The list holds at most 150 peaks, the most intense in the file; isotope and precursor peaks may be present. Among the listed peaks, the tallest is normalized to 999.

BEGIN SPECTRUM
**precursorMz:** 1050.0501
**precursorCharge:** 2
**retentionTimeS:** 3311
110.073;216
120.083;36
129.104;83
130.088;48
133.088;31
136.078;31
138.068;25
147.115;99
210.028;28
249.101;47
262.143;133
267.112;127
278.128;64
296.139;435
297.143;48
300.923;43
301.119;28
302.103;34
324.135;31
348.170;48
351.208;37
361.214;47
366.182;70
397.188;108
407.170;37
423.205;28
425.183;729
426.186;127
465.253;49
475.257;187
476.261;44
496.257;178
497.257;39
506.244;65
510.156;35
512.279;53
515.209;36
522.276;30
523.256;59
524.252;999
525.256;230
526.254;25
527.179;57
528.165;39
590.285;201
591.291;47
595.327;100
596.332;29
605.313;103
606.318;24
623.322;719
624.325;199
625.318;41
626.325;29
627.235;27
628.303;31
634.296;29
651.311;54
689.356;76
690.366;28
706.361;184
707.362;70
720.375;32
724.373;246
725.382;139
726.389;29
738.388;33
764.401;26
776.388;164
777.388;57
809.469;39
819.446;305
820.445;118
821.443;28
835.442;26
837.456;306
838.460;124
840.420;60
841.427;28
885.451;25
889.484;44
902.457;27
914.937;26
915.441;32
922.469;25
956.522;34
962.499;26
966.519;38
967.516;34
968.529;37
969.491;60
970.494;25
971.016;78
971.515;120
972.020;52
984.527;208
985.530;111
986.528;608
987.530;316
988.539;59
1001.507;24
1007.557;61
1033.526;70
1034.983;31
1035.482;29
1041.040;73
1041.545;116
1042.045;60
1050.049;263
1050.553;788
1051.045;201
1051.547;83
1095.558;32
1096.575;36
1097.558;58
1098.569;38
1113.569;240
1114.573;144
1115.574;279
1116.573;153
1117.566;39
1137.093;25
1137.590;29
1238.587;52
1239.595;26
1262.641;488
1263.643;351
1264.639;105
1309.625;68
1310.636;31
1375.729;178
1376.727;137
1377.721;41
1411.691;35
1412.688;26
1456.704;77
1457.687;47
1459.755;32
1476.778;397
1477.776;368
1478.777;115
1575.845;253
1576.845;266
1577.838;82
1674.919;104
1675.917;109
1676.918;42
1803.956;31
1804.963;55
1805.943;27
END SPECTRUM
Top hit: TGHEVVTLFEPLSVDNVDK, probability 99%
Calculated monoisotopic mass: 2098.0582 Da
Mass error: +13.0 ppm
Explained intensity: 82%
Backbone bonds with an ion: 16 of 18
Protein: D-2-hydroxyacid dehydrogenase (KII88_04750, A0AB35FYS9)
Location: 23-41
Taxon: Leuconostoc gelidum
Precursor neutral mass: 2098.086 Da
Order not fixed by the main ion series: T1-G2, P11-L12
Marked peaks: y1 = 147.115; y2 = 262.143; y3 = 361.214; y4 = 475.257; y5 = 590.285; y6 = 689.356; y7 = 776.388; y9 = 986.528; y10 = 1115.574; y11 = 1262.641; y12 = 1375.729; y13 = 1476.778; y14 = 1575.845; y15 = 1674.919; y16 = 1803.956; y17^2 = 971.016; b3 = 296.139; b4 = 425.183; b5 = 524.252; b6 = 623.322; b7 = 724.373; b8 = 837.456; b9 = 984.527; b10 = 1113.569; y1-H2O = 129.104; y1-NH3 = 130.088; y10-H2O = 1097.558; y13-NH3 = 1459.755; y17-NH3^2 = 962.499; b3-H2O = 278.128; b4-H2O = 407.170; b5-H2O = 506.244; b6-H2O = 605.313; b7-H2O = 706.361; b8-H2O = 819.446; b9-H2O = 966.519; b10-H2O = 1095.558; a4 = 397.188; a5 = 496.257; a6 = 595.327; precursor-H2O^2 = 1041.040; precursor-NH3^2 = 1041.545; precursor^2 = 1050.049; internal HE-H2O = 249.101; internal HE = 267.112; internal GHE = 324.135; internal HEV-H2O = 348.170; internal HEV = 366.182; internal GHEV = 423.205; internal HEVV = 465.253; internal PLSVD = 512.279; internal PLSVDN = 626.325; imm. H = 110.073; imm. F = 120.083; b3 iso1 = 297.143; b4 iso1 = 426.186; y4 iso1 = 476.261; a5 iso1 = 497.257; b5 iso1 = 525.256; b5 iso2 = 526.254; y5 iso1 = 591.291; a6 iso1 = 596.332; b6-H2O iso1 = 606.318; b6 iso1 = 624.325; b7-H2O iso1 = 707.362; b7 iso1 = 725.382; b7 iso2 = 726.389; y7 iso1 = 777.388; b8-H2O iso1 = 820.445; b8-H2O iso2 = 821.443; b8 iso1 = 838.460; b9-H2O iso1 = 967.516; y17^2 iso1 = 971.515; y17^2 iso2 = 972.020; b9 iso1 = 985.530; y9 iso1 = 987.530; y9 iso2 = 988.539; precursor-NH3^2 iso1 = 1042.045; y10-H2O iso1 = 1098.569; b10 iso1 = 1114.573; y10 iso1 = 1116.573; y11 iso1 = 1263.643; y11 iso2 = 1264.639; y12 iso1 = 1376.727; y12 iso2 = 1377.721; y13 iso1 = 1477.776; y13 iso2 = 1478.777; y14 iso1 = 1576.845; y14 iso2 = 1577.838; y15 iso1 = 1675.917; y15 iso2 = 1676.918; y16 iso1 = 1804.963

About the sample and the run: The sample: material: bacterial cells; medium: meat simulation medium; time: exponential growth phase. The peptides come from proteins digested with trypsin. Precursors were fragmented using HCD; instrument: Q Exactive HF-X.